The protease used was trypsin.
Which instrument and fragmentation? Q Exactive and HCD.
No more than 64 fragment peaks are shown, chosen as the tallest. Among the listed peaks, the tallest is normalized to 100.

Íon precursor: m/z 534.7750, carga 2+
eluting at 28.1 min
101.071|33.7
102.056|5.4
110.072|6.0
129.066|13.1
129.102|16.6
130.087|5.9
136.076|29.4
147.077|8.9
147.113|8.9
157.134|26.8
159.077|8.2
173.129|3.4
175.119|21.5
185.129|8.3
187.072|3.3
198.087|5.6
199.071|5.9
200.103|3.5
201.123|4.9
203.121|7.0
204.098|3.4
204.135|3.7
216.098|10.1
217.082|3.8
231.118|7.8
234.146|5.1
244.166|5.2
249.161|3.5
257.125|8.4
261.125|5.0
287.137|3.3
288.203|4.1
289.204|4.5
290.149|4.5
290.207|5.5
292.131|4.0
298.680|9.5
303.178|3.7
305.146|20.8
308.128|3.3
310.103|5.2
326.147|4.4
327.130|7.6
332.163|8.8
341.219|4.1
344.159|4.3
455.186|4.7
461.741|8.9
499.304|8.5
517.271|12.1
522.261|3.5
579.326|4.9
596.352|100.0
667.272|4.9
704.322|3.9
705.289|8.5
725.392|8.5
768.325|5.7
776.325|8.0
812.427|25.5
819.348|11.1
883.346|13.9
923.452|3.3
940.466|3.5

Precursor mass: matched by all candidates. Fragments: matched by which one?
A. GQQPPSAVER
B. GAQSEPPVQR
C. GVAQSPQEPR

Option B, GAQSEPPVQR. Matched fragment ions of the b and y series: 1 for A, 10 for B and 1 for C.

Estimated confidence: almost certain
Fragment assignments: 101.071 a2+, 102.056 imm. E, 129.066 b2+, 175.119 y1+, 198.087 internal QS-H2O, 199.071 internal SE-H2O, 200.103 internal AQ, 216.098 internal QS, 217.082 internal SE, 257.125 b3+, 287.137 internal AQS, 298.680 y5++, 303.178 y2+, 326.147 b4-H2O+, 327.130 b4-NH3+, 344.159 b4+, 455.186 b5-H2O+, 461.741 y8-H2O++, 499.304 y4+, 579.326 y5-NH3+, 596.352 y5+, 725.392 y6+, 812.427 y7+, 923.452 y8-NH3+